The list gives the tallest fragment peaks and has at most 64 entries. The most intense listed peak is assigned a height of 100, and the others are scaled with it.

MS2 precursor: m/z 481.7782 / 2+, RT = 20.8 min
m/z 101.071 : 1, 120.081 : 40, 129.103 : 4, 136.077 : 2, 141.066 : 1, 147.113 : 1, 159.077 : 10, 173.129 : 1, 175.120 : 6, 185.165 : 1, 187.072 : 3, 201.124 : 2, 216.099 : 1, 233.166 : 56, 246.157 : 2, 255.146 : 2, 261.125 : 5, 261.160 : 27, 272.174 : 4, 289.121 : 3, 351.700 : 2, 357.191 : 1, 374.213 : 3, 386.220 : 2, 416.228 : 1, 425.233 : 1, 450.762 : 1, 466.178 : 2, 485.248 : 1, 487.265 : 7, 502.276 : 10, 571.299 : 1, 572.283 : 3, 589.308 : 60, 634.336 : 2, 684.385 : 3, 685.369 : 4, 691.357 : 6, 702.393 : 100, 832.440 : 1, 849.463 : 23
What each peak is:
y1: 175.120
y2: 246.157
y3: 374.213
y4: 502.276
y5: 589.308
y6: 702.393
y6++: 351.700
y7: 849.463
y7++: 425.233
b2: 261.160
y3-NH3: 357.191
y4-NH3: 485.248
y5-H2O: 571.299
y5-NH3: 572.283
y6-H2O: 684.385
y6-NH3: 685.369
y7-NH3: 832.440
y7-H2O++: 416.228
a2: 233.166
LS-CO internal: 173.129
LS internal: 201.124
SQ internal: 216.099
Q immonium: 101.071
F immonium: 120.081
Putative peptide: LFLSQQAR
Confidence: secure
PTMs: none | Monoisotopic mass: 961.5345 Da | Precursor mass error: +7.6 ppm | Cleavages seen: 7 of 7 | From protein: DNA topoisomerase 1 (topA, A0A4V0YRD0) | Residues whose order the peaks leave open: none

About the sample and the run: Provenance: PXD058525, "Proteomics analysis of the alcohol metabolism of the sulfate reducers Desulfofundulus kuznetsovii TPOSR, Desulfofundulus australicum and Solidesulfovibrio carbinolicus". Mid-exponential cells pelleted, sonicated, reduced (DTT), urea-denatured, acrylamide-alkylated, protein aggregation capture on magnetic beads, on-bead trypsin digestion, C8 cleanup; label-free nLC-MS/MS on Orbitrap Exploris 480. The sample: material: cells; genotype: wild type; treatment: electron donor: methanol; dose: 20 mM; medium: sulfate basal medium with cobalt and vitamin B12; time: mid-exponential phase. Digested with trypsin. The peptide ions were fragmented by HCD; the mass spectrometer was Orbitrap Exploris 480.